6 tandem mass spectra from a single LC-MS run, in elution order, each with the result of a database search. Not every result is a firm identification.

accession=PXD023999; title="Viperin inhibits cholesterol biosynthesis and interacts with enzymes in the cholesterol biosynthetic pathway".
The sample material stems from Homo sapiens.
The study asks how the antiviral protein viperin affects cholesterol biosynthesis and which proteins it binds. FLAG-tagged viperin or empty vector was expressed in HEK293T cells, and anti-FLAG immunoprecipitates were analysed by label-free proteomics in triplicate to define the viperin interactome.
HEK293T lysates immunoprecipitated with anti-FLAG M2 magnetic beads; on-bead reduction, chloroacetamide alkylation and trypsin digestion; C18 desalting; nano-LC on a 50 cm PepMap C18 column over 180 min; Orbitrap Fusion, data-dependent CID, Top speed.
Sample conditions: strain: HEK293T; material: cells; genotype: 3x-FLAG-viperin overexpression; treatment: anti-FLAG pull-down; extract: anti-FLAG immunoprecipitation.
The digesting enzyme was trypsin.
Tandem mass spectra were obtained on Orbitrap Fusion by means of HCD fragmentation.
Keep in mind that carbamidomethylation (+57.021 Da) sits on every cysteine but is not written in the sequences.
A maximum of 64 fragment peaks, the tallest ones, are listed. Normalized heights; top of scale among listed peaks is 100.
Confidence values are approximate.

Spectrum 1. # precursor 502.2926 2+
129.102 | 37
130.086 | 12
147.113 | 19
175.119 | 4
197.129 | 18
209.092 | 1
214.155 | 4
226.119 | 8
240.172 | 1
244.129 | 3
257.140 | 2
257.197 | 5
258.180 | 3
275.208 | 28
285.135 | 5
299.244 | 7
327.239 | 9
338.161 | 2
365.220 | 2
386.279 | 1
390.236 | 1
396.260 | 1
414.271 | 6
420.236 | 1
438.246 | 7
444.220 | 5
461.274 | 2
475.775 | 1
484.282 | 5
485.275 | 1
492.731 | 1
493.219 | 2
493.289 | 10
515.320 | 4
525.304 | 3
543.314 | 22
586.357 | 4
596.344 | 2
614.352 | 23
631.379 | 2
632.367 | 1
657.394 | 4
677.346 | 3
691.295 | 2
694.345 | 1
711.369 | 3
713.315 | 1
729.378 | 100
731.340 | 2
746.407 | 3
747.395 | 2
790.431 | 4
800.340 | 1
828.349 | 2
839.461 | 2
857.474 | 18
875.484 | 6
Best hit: no reliable match
Precursor neutral mass: 1002.571 Da

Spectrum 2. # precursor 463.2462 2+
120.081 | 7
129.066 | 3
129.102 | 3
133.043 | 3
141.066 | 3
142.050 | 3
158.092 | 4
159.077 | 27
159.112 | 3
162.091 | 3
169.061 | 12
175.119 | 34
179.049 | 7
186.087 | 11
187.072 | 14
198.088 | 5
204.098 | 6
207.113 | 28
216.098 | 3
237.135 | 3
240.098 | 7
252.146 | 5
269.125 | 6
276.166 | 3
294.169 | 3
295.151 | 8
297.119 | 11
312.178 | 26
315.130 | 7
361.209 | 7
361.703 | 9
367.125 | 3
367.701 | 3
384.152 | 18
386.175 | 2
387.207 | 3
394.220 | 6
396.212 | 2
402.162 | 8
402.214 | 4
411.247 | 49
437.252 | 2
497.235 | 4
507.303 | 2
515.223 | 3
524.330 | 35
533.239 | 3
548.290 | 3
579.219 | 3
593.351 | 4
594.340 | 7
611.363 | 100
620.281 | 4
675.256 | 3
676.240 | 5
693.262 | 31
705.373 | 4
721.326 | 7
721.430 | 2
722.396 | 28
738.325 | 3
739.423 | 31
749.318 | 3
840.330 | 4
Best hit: EGQGPGPKR, probability 25%; alternatively another sequence or form, probability 75%
Precursor neutral mass: 924.478 Da
Fragment matches: y6 611.363, y1 175.119, y7 739.423, y7-NH3 722.396, a2 159.077, b2 187.072, b2-H2O 169.061, int. GQ 186.087, b3-H2O 297.119, y7-NH3(2+) 361.703, b3 315.130, y6-NH3 594.340, y1-NH3 158.092

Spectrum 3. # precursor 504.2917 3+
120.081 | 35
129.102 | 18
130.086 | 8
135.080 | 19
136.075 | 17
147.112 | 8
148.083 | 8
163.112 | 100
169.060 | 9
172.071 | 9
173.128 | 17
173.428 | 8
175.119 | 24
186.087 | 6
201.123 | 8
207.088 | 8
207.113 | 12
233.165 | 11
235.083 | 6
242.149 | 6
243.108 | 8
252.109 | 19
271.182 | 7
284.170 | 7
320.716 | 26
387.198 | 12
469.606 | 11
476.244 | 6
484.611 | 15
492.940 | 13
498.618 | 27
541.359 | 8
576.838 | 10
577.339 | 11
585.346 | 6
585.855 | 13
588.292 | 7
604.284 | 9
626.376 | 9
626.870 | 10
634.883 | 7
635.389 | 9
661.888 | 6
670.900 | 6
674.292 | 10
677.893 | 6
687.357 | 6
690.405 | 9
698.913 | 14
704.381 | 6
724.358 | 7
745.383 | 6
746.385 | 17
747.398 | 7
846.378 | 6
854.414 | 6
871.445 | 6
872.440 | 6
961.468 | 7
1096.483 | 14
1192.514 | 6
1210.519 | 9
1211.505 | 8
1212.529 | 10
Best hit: no confident match
Precursor neutral mass: 1509.853 Da

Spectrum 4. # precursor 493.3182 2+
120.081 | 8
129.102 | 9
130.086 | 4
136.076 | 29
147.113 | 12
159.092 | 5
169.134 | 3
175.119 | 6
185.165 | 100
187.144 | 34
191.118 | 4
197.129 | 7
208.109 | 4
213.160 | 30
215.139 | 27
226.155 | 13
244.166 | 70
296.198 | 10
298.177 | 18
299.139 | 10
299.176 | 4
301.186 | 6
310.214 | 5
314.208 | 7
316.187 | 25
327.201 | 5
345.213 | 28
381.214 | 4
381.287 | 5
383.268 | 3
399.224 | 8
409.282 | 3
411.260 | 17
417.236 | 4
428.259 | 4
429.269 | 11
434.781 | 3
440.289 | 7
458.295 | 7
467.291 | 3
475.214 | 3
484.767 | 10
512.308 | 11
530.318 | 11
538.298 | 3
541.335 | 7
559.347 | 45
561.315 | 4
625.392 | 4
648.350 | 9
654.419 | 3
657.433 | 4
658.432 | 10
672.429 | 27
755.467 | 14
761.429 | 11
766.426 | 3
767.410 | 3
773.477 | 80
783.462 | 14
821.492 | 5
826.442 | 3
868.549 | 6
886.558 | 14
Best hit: AVVLELTLK, probability 45%; alternatively another sequence or form, probability 55%
Precursor neutral mass: 984.622 Da
Fragment matches: y1 147.113, b5 512.308, y1-H2O 129.102, y1-NH3 130.086, b6 625.392, b4 383.268

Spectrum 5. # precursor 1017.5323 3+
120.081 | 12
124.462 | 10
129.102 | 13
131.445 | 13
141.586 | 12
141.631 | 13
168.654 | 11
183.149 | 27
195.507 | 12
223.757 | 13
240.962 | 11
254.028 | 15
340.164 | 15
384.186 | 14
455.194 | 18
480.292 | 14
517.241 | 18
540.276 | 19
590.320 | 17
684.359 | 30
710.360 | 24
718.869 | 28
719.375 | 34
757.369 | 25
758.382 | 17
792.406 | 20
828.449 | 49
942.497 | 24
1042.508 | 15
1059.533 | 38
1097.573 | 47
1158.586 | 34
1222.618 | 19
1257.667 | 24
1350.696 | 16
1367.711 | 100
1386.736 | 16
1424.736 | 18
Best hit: no confident match
Precursor neutral mass: 3049.575 Da

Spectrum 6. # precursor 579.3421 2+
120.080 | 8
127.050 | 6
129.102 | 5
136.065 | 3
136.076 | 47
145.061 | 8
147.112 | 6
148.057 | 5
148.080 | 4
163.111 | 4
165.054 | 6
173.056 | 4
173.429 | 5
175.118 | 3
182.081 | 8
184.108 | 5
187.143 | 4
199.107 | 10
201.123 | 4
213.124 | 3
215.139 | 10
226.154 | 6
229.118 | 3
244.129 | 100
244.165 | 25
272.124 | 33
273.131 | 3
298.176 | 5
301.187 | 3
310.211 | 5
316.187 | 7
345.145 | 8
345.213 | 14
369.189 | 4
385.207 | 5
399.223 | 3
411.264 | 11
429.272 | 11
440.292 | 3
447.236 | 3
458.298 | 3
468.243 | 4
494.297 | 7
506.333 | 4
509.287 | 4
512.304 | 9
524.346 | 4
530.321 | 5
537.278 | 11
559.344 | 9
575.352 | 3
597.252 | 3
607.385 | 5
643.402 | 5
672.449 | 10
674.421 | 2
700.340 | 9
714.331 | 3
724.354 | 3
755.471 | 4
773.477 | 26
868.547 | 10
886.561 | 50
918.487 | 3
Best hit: unidentified
Precursor neutral mass: 1156.670 Da